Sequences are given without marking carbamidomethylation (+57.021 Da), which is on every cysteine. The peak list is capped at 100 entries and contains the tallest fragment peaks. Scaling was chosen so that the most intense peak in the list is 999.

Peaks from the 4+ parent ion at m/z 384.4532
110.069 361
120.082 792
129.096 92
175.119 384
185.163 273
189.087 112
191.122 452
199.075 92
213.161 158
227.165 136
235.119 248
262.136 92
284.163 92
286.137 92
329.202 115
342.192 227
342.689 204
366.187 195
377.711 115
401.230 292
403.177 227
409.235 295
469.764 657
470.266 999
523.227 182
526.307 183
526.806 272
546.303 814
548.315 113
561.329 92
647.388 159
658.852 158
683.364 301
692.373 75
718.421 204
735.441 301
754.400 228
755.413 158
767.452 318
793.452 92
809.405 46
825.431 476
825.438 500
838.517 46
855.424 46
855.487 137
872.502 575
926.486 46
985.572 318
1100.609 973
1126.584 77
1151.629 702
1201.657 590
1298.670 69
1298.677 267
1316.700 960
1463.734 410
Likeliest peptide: AFDTDIHAVRPHR
Confidence: confident
PTMs: none | Molecular formula: C67H103N23O19 | Mass error: +2.4 ppm | Matched intensity: 48% | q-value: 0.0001 | Residues whose order the peaks leave open: A8-R10, P11-H12
Identified fragments: 175.119 is y1, 409.235 is y3, 735.441 is y6, 872.502 is y7, 985.572 is y8, 329.202 is y8 3+, 1100.609 is y9, 1201.657 is y10, 401.230 is y10 3+, 1316.700 is y11, 658.852 is y11 2+, 1463.734 is y12, 1126.584 is b10, 548.315 is y4-NH3, 647.388 is y5-NH3, 718.421 is y6-NH3, 855.487 is y7-NH3, 1298.670 is y11-H2O, 191.122 is a2, 235.119 is internal PH, 110.069 is immonium H, 120.082 is immonium F

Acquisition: Origin (species): Mus musculus. Conditions of this sample: material: liver. The digestion used trypsin. Acquired on TripleTOF 5600.